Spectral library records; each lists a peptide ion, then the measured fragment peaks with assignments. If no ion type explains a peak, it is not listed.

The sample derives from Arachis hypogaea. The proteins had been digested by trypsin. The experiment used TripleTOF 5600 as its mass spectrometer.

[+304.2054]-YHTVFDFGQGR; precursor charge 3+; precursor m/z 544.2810
    110.07; 999 Imm-H
    136.08; 430 Imm-Y
    158.09; 96 y1-NH3
    175.12; 165 y1
    303.17; 210 b2²⁺
    305.21; 126 whole tag
    440.29; 264 a1
    468.27; 679 b1
    564.29; 653 y5
    605.35; 87 b2
    679.31; 186 y6
    688.36; 218 b3-H2O
    706.38; 138 b3
    826.39; 333 y7
    925.46; 111 y8
How sure: 0.99

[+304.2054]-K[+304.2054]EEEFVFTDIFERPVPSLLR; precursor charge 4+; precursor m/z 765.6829
    175.12; 361 y1
    249.12; 86 int(FT)
    259.10; 145 int(EE)
    277.12; 83 int(EF)
    298.18; 104 int(PSL)
    305.21; 150 whole tag
    369.26; 130 b1²⁺
    498.30; 137 b3²⁺
    585.37; 202 y5
    781.50; 532 y7
    867.45; 91 b9²⁺
    937.60; 99 y8
    1124.65; 186 b4
    1271.70; 294 b5
    1326.78; 499 y11
    1517.87; 82 b7
    1689.94; 225 y14
    1733.95; 160 b9
    1936.08; 114 y16
    2323.16; 120 y19
    2755.51; 221 b18-NH3
    3059.71; 999 prec
How sure: 0.99

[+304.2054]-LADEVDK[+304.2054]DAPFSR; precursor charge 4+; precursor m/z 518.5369
    175.12; 432 y1
    305.21; 999 whole tag
    418.29; 786 b1
    489.33; 361 b2
    506.28; 527 y4
    577.31; 447 y5
    604.36; 551 b3
    733.41; 416 b4
    734.39; 304 y10²⁺
    1239.66; 257 y8
How sure: 0.99

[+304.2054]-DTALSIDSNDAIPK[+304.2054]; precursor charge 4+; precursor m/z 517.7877
    305.21; 230 whole tag
    317.11; 184 int(DSN)
    420.24; 999 b1
    451.32; 895 y1
    503.28; 151 b2-H2O
    521.28; 368 b2
    548.37; 369 y2
    574.32; 115 b3-H2O
    592.33; 583 b3
    705.40; 505 b4
    774.45; 171 y12²⁺
    792.43; 255 b5
How sure: 0.99